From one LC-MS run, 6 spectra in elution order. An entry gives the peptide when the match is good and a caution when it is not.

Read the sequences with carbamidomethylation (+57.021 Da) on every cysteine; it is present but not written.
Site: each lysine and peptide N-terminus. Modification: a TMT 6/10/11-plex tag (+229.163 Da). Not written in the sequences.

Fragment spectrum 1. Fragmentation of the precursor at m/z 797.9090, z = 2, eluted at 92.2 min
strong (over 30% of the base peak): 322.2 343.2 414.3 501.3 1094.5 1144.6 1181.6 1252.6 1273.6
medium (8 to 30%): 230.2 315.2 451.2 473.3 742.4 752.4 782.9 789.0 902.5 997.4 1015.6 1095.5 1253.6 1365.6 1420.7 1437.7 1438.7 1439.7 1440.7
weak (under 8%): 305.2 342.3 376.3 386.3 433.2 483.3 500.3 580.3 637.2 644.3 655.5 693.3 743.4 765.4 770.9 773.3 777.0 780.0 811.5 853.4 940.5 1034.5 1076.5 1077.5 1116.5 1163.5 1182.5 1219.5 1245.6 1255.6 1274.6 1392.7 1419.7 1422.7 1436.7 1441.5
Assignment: LASPGSCLEEFR (near certain, 99%)
Molecular formula: C66[13C]4H112N17[15N]O22S | Intensity explained: 78% | Termini: one end was not made by the enzyme
Fragment annotation: y2-NH3+ at 305.2; a1+ at 315.2; y2+ at 322.2; b1+ at 343.2; a2+ at 386.3; b2+ at 414.3; y3-H2O+ at 433.2; y3+ at 451.2; a3+ at 473.3; b3-H2O+ at 483.3; b3+ at 501.3; b5+ at 655.5; y5+ at 693.3; b6+ at 742.4; b6+ M+1 at 743.4; p-H2O++ at 789.0; y6+ at 853.4; b7+ at 902.5; y7+ at 940.5; y8+ at 997.4; b8+ at 1015.6; y9-H2O+ at 1076.5; y9-NH3+ at 1077.5; y9+ at 1094.5; y9+ M+1 at 1095.5; a9+ at 1116.5; b9+ at 1144.6; y10-H2O+ at 1163.5; y10+ at 1181.6; y10+ M+1 at 1182.5; a10+ at 1245.6; y11+ at 1252.6; y11+ M+1 at 1253.6; b10-H2O+ at 1255.6; b10+ at 1273.6; b10+ M+1 at 1274.6; a11+ at 1392.7; b11+ at 1420.7

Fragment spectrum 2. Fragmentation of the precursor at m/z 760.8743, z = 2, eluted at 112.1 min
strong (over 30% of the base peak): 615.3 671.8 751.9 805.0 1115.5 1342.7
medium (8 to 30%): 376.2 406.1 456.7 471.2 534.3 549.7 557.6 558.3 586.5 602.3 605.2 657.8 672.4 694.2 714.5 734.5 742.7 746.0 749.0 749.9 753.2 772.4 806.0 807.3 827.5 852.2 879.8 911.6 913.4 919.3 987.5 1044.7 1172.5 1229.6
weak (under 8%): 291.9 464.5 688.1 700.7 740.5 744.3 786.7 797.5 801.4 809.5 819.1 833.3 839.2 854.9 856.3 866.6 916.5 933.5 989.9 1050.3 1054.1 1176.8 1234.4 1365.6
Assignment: GALDQLCGAGGLC (near certain, 99%)
Molecular formula: C59[13C]4H106N17[15N]O21S2 | Intensity explained: 37% | Termini: one end was not made by the enzyme
Fragment annotation: y4+ at 406.1; b3+ at 471.2; y6+ at 534.3; a4+ at 558.3; y7+ at 694.2; p-H2O++ at 751.9; y8+ at 807.3; b6-H2O+ at 809.5; b6+ at 827.5; b7+ at 987.5; y10+ at 1050.3; b9+ at 1115.5; b10+ at 1172.5; b11+ at 1229.6; y12+ at 1234.4; b12+ at 1342.7

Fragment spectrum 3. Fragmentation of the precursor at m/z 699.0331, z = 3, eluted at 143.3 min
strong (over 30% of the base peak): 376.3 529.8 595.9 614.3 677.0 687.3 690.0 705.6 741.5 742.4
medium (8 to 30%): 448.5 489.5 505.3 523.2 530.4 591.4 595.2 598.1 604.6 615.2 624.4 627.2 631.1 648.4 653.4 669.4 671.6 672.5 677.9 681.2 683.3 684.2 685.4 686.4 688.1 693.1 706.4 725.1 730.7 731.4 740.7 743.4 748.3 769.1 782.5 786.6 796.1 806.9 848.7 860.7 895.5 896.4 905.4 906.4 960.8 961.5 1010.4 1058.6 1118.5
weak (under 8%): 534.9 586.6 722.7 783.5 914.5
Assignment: QDPLVLYMYGAPQDVR via the M+1 peak (very likely, 85%)
Molecular formula: C92[13C]4H149N22[15N]O27S | Intensity explained: 25%
Fragment annotation: b8-H2O++ at 586.6; y5+ at 614.3; y5+ M+1 at 615.2; b9++ at 677.0; b4+ at 683.3; y6+ at 685.4; y6+ M+1 at 686.4; b10++ at 705.6; b5+ at 782.5; b6+ at 895.5; y8+ at 905.4; y8+ M+1 at 906.4; b15++ at 960.8; b7+ at 1058.6

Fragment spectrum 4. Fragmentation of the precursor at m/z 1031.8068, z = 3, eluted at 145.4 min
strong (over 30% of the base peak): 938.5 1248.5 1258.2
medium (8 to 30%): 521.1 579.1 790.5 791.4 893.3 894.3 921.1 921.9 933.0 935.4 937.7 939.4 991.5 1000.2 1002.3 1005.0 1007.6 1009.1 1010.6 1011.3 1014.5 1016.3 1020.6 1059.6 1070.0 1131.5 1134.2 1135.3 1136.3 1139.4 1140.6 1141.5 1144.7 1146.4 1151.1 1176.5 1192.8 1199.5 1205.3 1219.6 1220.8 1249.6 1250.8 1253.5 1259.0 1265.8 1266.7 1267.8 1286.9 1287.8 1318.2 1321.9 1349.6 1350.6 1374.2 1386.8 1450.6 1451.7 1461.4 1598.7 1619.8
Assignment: EAQN[Deamidated]TCAMLTTFNEIDMSNIQEM[Oxidation]R (long shot, 35%) or EAQ[Deamidated]NTCAMLTTFNEIDMSNIQEM[Oxidation]R (long shot, 20%) or EAQNTCAMLTTFNEIDMSNIQEM[Oxidation]R via the M+1 peak (long shot, 10%)
Fragment annotation for the first candidate: y4+ at 579.1; y7+ at 893.3; y9+ at 1139.4; y9+ M+1 at 1140.6; b18++ at 1144.7; b20++ at 1258.2; b10+ at 1350.6; b22++ at 1386.8; b12+ at 1598.7

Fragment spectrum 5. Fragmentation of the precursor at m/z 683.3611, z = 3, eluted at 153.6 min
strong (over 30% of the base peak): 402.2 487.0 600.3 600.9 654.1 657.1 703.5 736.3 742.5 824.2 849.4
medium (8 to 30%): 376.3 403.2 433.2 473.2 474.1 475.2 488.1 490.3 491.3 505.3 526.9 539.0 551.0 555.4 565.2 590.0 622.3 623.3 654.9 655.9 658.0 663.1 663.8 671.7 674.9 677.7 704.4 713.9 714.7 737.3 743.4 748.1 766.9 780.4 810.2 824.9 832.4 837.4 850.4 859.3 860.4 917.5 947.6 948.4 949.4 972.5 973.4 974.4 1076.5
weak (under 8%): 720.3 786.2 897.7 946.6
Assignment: EQSIGDIQVLNGYFVH (near certain, 99%)
Molecular formula: C90[13C]4H143N22[15N]O28 | Intensity explained: 40% | Termini: one end was not made by the enzyme
Fragment annotation: y3+ at 402.2; y9++ at 539.0; b8++ at 551.0; y4+ at 565.2; b9++ at 600.3; y5+ at 622.3; b10++ at 657.1; b11++ at 713.9; y6+ at 736.3; b12++ at 742.5; b13++ at 824.2; y7-NH3+ at 832.4; y7+ at 849.4; b6+ at 859.3; b6+ M+1 at 860.4; b14++ at 897.7; y8+ at 948.4; y8+ M+1 at 949.4; b7+ at 972.5; y9+ at 1076.5

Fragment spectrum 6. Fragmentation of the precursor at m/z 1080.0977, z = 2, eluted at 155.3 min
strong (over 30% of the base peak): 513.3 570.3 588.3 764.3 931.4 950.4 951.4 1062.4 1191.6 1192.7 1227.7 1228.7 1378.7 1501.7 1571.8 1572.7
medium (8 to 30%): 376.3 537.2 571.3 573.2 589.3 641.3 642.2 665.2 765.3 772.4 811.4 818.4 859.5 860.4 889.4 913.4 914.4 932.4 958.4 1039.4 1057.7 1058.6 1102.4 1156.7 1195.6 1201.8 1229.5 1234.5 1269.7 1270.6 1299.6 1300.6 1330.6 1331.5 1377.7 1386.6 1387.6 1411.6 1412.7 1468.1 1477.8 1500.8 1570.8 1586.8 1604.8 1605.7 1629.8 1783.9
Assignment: IAVGSDADVVIWDPDK via the M+1 peak (very likely, 85%)
Molecular formula: C92[13C]8H158N20[15N]2O30 | Intensity explained: 21%
Fragment annotation: y1+ at 376.3; b3+ at 513.3; b4+ at 570.3; b4+ M+1 at 571.3; y3+ at 588.3; y3+ M+1 at 589.3; b6+ at 772.4; y5+ at 889.4; b8+ at 958.4; b10+ at 1156.7; b11+ at 1269.7; y10+ at 1386.6; y10+ M+1 at 1387.6; y11+ at 1501.7; b13+ at 1570.8

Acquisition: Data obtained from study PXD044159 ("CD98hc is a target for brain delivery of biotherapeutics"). The sample is from Homo sapiens. Proteins were proteolysed with trypsin. For these measurements the instrument was Orbitrap Fusion and fragmentation was done by CID. Fragment masses are of low resolution, good to about 0.5 m/z.